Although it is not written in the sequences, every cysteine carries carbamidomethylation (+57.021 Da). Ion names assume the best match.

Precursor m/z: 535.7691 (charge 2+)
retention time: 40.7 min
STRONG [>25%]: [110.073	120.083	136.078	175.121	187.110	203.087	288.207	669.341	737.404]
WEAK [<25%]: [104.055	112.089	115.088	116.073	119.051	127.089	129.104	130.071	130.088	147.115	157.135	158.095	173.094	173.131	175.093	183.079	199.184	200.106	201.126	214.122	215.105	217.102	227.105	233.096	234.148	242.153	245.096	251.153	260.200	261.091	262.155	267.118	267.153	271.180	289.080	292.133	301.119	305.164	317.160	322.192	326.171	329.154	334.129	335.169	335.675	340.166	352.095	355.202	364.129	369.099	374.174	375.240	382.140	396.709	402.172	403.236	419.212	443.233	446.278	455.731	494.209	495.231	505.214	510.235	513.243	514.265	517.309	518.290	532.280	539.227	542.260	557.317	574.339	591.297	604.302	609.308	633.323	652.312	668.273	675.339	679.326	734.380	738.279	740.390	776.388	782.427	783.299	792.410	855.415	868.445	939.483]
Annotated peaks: 175.121 y1 | 262.155 y2 | 375.240 y3 | 446.278 y4 | 574.339 y5 | 737.404 y6 | 868.445 y7 | 939.483 y8 | 203.087 b2 | 334.129 b3 | 158.095 y1-NH3 | 557.317 y5-NH3 | 175.093 a2 | 104.055 imm(M) | 112.089 imm(R-NH3) | 136.078 imm(Y)
Proposed peptide: MAMYQAISR (99%)
Mass error: +17.5 ppm
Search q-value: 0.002
Source protein: Membrane protein insertase YidC (yidC, A0AAW9JVY3)
Taxon: Carnobacterium maltaromaticum
Precursor neutral mass: 1069.524 Da

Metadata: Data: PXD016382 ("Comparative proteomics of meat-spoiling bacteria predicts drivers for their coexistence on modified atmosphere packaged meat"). Conditions of this sample: material: bacterial cells; medium: meat simulation medium; time: exponential growth phase. Protein digestion was performed with trypsin. Acquisition details: instrument Q Exactive HF-X, fragmentation HCD.